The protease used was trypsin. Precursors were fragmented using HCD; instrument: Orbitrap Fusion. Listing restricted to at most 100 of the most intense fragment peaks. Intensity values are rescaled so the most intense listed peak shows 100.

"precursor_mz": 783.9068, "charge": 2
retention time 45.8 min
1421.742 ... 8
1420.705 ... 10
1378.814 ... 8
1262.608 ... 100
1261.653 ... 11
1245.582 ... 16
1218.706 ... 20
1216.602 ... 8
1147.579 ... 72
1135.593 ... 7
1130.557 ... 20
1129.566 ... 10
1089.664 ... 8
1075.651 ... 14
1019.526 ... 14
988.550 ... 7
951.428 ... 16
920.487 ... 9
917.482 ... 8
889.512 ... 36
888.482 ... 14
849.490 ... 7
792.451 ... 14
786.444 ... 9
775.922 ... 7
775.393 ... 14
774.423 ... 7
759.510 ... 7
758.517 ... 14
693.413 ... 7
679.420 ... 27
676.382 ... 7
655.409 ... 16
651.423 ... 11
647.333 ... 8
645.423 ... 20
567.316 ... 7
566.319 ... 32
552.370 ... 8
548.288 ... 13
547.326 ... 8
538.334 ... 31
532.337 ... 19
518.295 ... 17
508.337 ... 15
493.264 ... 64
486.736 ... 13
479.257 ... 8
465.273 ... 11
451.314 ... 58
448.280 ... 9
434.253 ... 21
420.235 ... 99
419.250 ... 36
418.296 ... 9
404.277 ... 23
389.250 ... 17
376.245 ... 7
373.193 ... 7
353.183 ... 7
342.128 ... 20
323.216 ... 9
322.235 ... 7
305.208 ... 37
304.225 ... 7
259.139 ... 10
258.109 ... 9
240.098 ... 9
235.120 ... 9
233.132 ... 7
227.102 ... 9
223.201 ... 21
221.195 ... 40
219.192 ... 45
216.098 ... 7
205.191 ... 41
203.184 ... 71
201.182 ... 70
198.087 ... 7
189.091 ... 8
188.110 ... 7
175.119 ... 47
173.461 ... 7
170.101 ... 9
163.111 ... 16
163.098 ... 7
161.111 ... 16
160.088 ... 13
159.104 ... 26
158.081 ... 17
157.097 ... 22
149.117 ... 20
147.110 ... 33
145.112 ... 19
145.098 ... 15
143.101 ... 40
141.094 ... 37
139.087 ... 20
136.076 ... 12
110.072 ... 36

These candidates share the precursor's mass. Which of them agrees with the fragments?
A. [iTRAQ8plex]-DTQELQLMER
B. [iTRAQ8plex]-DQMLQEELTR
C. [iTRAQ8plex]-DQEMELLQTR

Candidate B. Totals of matched b and y ions: 5 for A, 11 for B and 5 for C.

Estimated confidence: very high
Peaks accounted for: 175.119 (y1), 259.139 (y2-NH3), 389.250 (y3), 420.235 (b1), 518.295 (y4), 548.288 (b2), 647.333 (y5), 774.423 (b4-H2O), 775.393 (y6), 888.482 (y7), 920.487 (b5), 1019.526 (y8), 1129.566 (y9-H2O), 1130.557 (y9-NH3), 1147.579 (y9)